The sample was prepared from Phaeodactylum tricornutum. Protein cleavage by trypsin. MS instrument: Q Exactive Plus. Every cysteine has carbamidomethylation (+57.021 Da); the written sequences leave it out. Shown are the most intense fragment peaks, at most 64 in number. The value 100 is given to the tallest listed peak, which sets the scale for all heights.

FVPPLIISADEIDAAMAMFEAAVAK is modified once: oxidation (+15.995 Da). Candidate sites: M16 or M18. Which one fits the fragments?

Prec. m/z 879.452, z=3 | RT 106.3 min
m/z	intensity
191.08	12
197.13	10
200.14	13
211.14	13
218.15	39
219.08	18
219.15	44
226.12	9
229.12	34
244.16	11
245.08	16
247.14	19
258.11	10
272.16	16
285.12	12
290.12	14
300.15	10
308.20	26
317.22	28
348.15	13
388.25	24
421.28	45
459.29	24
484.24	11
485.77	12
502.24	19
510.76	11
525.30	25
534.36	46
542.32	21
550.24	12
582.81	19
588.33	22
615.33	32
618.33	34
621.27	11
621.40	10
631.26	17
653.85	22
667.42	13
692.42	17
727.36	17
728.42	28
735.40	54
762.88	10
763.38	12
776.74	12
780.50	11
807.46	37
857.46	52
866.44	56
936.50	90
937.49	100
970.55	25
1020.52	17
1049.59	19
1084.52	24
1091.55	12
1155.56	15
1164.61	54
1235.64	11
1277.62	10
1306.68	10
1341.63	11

Looking at y8 at 866.44 and y9 at 937.49, the match is with M16, not with M18. M16 is the site: FVPPLIISADEIDAAM[+15.9949]AMFEAAVAK.

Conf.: high, 99%
Fragment assignments: y2-H2O at 200.14, y2 at 218.15, a2 at 219.15, b2 at 247.14, DAA internal at 258.11, ISA internal at 272.16, AAM[+15.9949] internal at 290.12, IDA internal at 300.15, PPL internal at 308.20, y3 at 317.22, FEA internal at 348.15, y4 at 388.25, PPLI internal at 421.28, y5 at 459.29, PPLII internal at 534.36, y6 at 588.33, PPLIIS internal at 621.40, b6 at 667.42, y7 at 735.40, b7 at 780.50, y8 at 866.44, y9 at 937.49, y10-CH4SO at 1020.52, y10 at 1084.52, y11-CH4SO at 1091.55, y11 at 1155.56, b11-H2O at 1164.61, y13-CH4SO at 1277.62, y13 at 1341.63